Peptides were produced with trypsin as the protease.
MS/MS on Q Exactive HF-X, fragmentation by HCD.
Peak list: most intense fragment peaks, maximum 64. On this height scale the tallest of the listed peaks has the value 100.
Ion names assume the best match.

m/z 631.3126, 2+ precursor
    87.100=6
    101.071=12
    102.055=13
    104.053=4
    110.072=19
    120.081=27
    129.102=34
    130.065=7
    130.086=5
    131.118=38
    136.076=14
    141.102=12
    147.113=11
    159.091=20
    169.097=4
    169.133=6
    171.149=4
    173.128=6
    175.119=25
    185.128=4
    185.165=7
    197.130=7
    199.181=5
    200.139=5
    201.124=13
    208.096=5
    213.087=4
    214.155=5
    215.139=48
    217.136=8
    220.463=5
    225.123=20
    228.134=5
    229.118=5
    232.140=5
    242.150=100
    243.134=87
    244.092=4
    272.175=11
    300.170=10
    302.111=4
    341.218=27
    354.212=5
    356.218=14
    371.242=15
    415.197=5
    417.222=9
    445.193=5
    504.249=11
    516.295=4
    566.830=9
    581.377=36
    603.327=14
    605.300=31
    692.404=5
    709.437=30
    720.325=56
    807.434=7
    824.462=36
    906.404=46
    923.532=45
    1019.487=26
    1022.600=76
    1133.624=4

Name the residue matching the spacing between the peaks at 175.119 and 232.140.
The spacing comes out at 57.021. That corresponds to glycine (G), residue mass 57.021.

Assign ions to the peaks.
y1 +R at 175.119 | y2 +G at 232.140 | y4 +GQ at 417.222 | y5 +S at 504.249 | y6 +T at 605.300 | y7 +D at 720.325 | y8 +W at 906.404 | y9 +L at 1019.487 | b2 +LE at 243.134 | b3 +L at 356.218 | y8-NH3²⁺ at 445.193 | b2-H2O at 225.123 | a2 at 215.139 | int LWD at 415.197 | imm(Q) at 101.071 | imm(E) at 102.055 | imm(W) at 159.091

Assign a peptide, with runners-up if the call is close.
* LELWDTSGQGR [99%]